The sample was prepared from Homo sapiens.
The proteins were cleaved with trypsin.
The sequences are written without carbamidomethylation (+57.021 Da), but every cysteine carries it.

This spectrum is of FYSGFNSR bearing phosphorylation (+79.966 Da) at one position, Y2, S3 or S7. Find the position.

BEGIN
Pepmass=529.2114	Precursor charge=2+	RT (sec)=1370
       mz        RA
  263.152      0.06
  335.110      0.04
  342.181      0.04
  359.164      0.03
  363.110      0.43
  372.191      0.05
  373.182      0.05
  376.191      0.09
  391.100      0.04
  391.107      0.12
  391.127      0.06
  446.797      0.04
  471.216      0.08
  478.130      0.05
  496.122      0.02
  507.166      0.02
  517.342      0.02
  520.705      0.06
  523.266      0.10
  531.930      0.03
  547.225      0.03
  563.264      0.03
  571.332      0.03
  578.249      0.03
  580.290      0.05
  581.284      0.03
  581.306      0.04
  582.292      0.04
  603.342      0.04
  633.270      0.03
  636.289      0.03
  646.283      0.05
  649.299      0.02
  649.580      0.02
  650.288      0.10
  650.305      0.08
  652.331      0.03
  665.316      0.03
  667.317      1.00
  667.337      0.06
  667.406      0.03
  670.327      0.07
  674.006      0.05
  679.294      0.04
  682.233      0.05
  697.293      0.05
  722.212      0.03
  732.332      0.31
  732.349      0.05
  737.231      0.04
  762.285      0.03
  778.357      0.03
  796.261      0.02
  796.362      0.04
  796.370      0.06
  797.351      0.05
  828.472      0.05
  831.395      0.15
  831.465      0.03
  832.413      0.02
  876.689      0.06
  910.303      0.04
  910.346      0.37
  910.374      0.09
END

The observation of b2 at 391.107 and y6 at 667.317 is consistent with Y2 and inconsistent with S3. Agreement with b2 at 391.107, y4 at 523.266 and y6 at 667.317 is found for Y2 but not for S7. Y2 carries the modification: FY[Phospho]SGFNSR.

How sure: 99%
Matched peaks: 376.19 = y3, 523.27 = y4, 580.29 = y5, 667.32 = y6, 910.35 = y7, 391.11 = b2, 478.13 = b3, 682.23 = b5, 796.26 = b6, 359.16 = y3-NH3, 563.26 = y5-NH3, 649.30 = y6-H2O, 650.29 = y6-NH3, 363.11 = a2, 520.71 = prec-NH3²⁺